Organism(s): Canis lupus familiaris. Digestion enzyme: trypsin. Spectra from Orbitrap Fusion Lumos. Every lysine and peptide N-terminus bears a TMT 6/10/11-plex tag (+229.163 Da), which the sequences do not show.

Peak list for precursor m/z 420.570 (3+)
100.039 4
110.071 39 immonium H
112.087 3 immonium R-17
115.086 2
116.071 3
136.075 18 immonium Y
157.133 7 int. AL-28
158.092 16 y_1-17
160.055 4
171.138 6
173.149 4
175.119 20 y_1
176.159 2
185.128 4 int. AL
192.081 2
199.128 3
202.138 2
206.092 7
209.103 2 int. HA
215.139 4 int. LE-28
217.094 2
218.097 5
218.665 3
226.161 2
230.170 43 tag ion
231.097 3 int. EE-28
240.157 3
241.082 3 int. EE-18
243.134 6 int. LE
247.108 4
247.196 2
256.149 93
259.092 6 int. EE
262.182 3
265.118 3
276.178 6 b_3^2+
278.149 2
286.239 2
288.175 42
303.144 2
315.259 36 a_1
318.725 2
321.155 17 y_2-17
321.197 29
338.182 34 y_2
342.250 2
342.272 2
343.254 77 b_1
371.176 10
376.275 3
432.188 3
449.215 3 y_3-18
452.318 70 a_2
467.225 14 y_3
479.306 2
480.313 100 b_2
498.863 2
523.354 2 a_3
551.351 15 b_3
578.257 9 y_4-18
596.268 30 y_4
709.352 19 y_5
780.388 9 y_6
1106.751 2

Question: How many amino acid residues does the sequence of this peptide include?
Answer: The peptide is 8 residues long.

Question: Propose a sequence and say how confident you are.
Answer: IHALEEYR - 0.99